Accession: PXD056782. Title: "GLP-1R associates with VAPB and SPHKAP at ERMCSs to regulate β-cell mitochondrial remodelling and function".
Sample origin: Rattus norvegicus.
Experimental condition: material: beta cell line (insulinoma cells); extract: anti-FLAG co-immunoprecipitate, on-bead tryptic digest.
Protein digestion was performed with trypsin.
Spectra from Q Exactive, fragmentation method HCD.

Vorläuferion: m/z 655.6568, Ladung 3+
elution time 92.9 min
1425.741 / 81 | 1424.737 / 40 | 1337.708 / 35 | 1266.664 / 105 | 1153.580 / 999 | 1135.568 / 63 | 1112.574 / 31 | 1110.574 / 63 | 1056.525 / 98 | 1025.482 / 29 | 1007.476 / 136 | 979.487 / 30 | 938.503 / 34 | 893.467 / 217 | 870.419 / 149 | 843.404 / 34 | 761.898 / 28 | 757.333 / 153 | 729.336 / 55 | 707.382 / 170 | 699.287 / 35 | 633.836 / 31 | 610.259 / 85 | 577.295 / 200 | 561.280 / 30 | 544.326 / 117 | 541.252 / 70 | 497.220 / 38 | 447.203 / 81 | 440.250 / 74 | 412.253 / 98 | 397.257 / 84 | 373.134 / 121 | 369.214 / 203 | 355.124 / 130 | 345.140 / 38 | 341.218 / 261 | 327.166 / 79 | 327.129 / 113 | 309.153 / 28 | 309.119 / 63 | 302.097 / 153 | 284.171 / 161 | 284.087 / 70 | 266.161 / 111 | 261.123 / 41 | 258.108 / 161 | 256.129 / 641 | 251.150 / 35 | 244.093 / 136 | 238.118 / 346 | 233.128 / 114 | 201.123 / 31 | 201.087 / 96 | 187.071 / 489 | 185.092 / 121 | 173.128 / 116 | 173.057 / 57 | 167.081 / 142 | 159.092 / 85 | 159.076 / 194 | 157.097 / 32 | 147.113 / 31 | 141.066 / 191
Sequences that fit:
1. ADGEAPSALPYWYFLHK (0.99)
Mods: none
Chemical formula: C95H129N21O25
Precursor mass error: +0.9 ppm
Matched intensity: 79%
Bonds covered: 14 of 16
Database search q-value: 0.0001
Observed mass: 1963.949 Da
Identified fragments:
1425.741 / 81 (unknown) | 1424.737 / 40 (y(11)) | 1337.708 / 35 (y(10)) | 1266.664 / 105 (y(9)) | 1153.580 / 999 (y(8)) | 1135.568 / 63 (unknown) | 1112.574 / 31 (unknown) | 1110.574 / 63 (unknown) | 1056.525 / 98 (y(7)) | 1025.482 / 29 (unknown) | 1007.476 / 136 (unknown) | 979.487 / 30 (unknown) | 938.503 / 34 (unknown) | 893.467 / 217 (y(6)) | 870.419 / 149 (int PYWYFL) | 843.404 / 34 (unknown) | 761.898 / 28 (unknown) | 757.333 / 153 (int PYWYF) | 729.336 / 55 (unknown) | 707.382 / 170 (y(5)) | 699.287 / 35 (b(8)) | 633.836 / 31 (y(9)^2) | 610.259 / 85 (unknown) | 577.295 / 200 (y(8)^2) | 561.280 / 30 (int YFLH) | 544.326 / 117 (y(4)) | 541.252 / 70 (unknown) | 497.220 / 38 (int WYF) | 447.203 / 81 (int PYW) | 440.250 / 74 (unknown) | 412.253 / 98 (unknown) | 397.257 / 84 (y(3)) | 373.134 / 121 (b(4)) | 369.214 / 203 (int PSAL) | 355.124 / 130 (b(4)-H2O) | 345.140 / 38 (a(4)) | 341.218 / 261 (unknown) | 327.166 / 79 (int APSA) | 327.129 / 113 (unknown) | 309.153 / 28 (unknown) | 309.119 / 63 (unknown) | 302.097 / 153 (int DGE) | 284.171 / 161 (y(2)) | 284.087 / 70 (int DGE-H2O) | 266.161 / 111 (y(2)-H2O) | 261.123 / 41 (int PY) | 258.108 / 161 (int GEA) | 256.129 / 641 (int APS) | 251.150 / 35 (int LH) | 244.093 / 136 (b(3)) | 238.118 / 346 (int APS-H2O) | 233.128 / 114 (int PY-CO) | 201.123 / 31 (unknown) | 201.087 / 96 (int EA) | 187.071 / 489 (b(2)) | 185.092 / 121 (int PS) | 173.128 / 116 (unknown) | 173.057 / 57 (int DG) | 167.081 / 142 (int PS-H2O) | 159.092 / 85 (imm W) | 159.076 / 194 (a(2)) | 157.097 / 32 (int PS-CO) | 147.113 / 31 (y(1)) | 141.066 / 191 (unknown)